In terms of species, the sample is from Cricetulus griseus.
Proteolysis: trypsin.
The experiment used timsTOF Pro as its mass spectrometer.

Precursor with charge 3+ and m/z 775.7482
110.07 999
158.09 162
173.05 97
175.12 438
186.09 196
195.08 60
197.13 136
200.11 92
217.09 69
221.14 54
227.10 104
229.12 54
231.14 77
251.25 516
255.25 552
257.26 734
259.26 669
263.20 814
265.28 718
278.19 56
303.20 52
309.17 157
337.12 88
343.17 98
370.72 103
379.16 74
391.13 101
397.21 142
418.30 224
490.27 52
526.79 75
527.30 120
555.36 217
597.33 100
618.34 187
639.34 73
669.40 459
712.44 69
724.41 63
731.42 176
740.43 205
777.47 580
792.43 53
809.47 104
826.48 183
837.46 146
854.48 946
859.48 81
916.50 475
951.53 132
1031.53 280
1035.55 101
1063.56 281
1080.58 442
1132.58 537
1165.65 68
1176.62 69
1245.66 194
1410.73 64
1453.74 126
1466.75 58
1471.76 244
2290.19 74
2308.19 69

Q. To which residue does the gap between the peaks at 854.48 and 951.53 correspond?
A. Observed difference: 97.05. Matching residue: proline (P). Residue mass: 97.05.

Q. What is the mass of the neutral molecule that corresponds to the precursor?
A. Result 2324.223 Da; calc: (m/z − 1.00728) × 3.

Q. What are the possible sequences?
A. [TMTpro]-IHNANPELTDGQIQAMLR
P(correct): 99%

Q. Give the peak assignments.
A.
m/z 110.07: immonium H
m/z 158.09: y1-NH3
m/z 173.05: internal DG
m/z 175.12: y1
m/z 186.09: internal NA
m/z 227.10: internal PE
m/z 370.72: b4^2
m/z 418.30: b1
m/z 555.36: b2
m/z 597.33: b8^2
m/z 618.34: y5
m/z 639.34: b9-NH3^2
m/z 669.40: b3
m/z 712.44: a4
m/z 731.42: y6
m/z 740.43: b4
m/z 837.46: b5-NH3
m/z 854.48: b5
m/z 859.48: y7
m/z 916.50: y8
m/z 951.53: b6
m/z 1031.53: y9
m/z 1063.56: b7-NH3
m/z 1080.58: b7
m/z 1132.58: y10
m/z 1176.62: b8-NH3
m/z 1245.66: y11
m/z 1453.74: y13-H2O
m/z 1466.75: b11
m/z 1471.76: y13

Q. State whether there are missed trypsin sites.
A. The peptide contains none.